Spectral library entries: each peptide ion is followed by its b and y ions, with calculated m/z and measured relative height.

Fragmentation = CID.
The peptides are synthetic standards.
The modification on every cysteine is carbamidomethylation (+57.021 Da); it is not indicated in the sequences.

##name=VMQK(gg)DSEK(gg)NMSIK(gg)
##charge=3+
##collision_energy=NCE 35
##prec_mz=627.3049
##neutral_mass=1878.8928
Ion m/z & RelativeIntensity & label \\
231.116 & 1700 & b2 \\
261.156 & 7500 & y1 \\
301.160 & 100 & b4 2+ \\
353.681 & 300 & y5 2+ \\
359.175 & 1500 & b3 \\
374.240 & 2700 & y2 \\
402.189 & 100 & b6 2+ \\
461.272 & 2300 & y3 \\
466.711 & 400 & b7 2+ \\
474.750 & 1100 & y6 2+ \\
539.271 & 1000 & y7 2+ \\
582.788 & 1899 & y8 2+ \\
587.780 & 2000 & b8 2+ \\
592.312 & 1801 & y4 \\
601.313 & 2200 & b4 \\
640.301 & 600 & y9 2+ \\
644.801 & 900 & b9 2+ \\
706.355 & 1500 & y5 \\
710.321 & 2400 & b10 2+ \\
716.340 & 1400 & b5 \\
753.837 & 4199 & b11 2+ \\
761.370 & 5098 & y10 2+ \\
803.372 & 700 & b6 \\
810.379 & 10000 & b12 2+ \\
825.399 & 8701 & y11 2+ \\
890.919 & 1700 & y12 2+ \\
932.414 & 900 & b7 \\
948.493 & 600 & y6 \\
1077.536 & 100 & y7 \\
1174.552 & 300 & b8 \\
1288.595 & 100 & b9 \\
END

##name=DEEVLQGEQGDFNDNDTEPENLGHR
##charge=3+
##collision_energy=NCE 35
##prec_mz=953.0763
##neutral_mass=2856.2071
Ion m/z & RelativeIntensity & label \\
369.199 & 200 & y3 \\
374.119 & 800 & b3 \\
411.714 & 900 & y7 2+ \\
473.188 & 1200 & b4 \\
526.760 & 200 & y9 2+ \\
584.273 & 200 & y10 2+ \\
586.272 & 900 & b5 \\
596.326 & 200 & y5 \\
641.295 & 300 & y11 2+ \\
698.808 & 300 & y12 2+ \\
714.330 & 800 & b6 \\
725.369 & 200 & y6 \\
755.829 & 600 & y13 2+ \\
771.352 & 300 & b7 \\
822.422 & 1200 & y7 \\
829.364 & 800 & y14 2+ \\
886.877 & 600 & y15 2+ \\
900.395 & 500 & b8 \\
915.388 & 2800 & y16 2+ \\
979.417 & 1000 & y17 2+ \\
1028.453 & 500 & b9 \\
1043.938 & 1200 & y18 2+ \\
1052.512 & 200 & y9 \\
1072.449 & 10000 & y19 2+ \\
1085.475 & 200 & b10 \\
1136.479 & 3799 & y20 2+ \\
1193.021 & 7402 & y21 2+ \\
1200.501 & 200 & b11 \\
1242.555 & 1801 & y22 2+ \\
1281.582 & 200 & y11 \\
1307.076 & 700 & y23 2+ \\
1342.055 & 200 & b24 2+ \\
1347.570 & 200 & b12 \\
END

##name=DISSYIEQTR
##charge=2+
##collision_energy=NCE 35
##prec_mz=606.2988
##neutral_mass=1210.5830
Ion m/z & RelativeIntensity & label \\
175.119 & 700 & y1 \\
229.118 & 2600 & b2 \\
276.167 & 1801 & y2 \\
316.150 & 1300 & b3 \\
323.680 & 200 & y5 2+ \\
403.182 & 700 & b4 \\
404.225 & 2800 & y3 \\
405.211 & 900 & y6 2+ \\
448.727 & 800 & y7 2+ \\
492.243 & 6001 & y8 2+ \\
533.268 & 7598 & y4 \\
548.785 & 7998 & y9 2+ \\
566.246 & 3000 & b5 \\
646.352 & 9102 & y5 \\
679.330 & 4099 & b6 \\
808.372 & 2300 & b7 \\
809.415 & 4099 & y6 \\
896.447 & 2900 & y7 \\
936.431 & 1300 & b8 \\
983.479 & 10000 & y8 \\
1037.479 & 1600 & b9 \\
END

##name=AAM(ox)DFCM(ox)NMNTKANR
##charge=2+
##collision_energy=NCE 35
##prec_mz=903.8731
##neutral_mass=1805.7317
Ion m/z & RelativeIntensity & label \\
360.199 & 2500 & y3 \\
488.294 & 2500 & y4 \\
589.342 & 1250 & y5 \\
628.271 & 3750 & y10 2+ \\
701.805 & 8750 & y11 2+ \\
703.385 & 5000 & y6 \\
712.243 & 1250 & b6 \\
759.318 & 2500 & y12 2+ \\
759.796 & 2500 & b13 2+ \\
832.836 & 1250 & y13 2+ \\
859.278 & 10000 & b7 \\
868.355 & 5000 & y14 2+ \\
1095.503 & 3750 & y9 \\
1255.534 & 3750 & y10 \\
1632.627 & 1250 & b14 \\
END